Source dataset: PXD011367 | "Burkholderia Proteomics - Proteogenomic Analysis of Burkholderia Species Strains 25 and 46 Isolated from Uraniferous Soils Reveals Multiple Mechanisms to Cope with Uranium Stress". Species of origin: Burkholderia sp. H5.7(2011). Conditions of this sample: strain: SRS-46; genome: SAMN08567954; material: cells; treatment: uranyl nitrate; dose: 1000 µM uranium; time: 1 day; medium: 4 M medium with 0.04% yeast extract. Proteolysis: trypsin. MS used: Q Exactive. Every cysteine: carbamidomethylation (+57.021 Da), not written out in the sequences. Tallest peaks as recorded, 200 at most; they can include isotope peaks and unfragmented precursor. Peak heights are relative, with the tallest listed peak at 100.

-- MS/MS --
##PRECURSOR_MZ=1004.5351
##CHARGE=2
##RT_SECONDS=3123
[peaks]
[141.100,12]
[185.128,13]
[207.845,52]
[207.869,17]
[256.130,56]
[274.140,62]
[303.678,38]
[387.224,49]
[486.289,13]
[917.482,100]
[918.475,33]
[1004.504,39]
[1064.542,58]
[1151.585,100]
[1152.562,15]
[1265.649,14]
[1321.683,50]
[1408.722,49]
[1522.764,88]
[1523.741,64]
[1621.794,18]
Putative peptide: TTALVNSGLSFPLAEQFGR
Estimated probability: 90%
Monoisotopic mass: 2007.0425 Da | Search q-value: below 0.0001 | Order not fixed by the main ion series: T1-A3, G8-L9, P12-R19
Fragment ions:
internal-AL	185.128
b3-H2O+	256.130
b3+	274.140
b4+	387.224
b5+	486.289
y8+	917.482
y9+	1064.542
y10+	1151.585
y12+	1321.683
y13+	1408.722
y14+	1522.764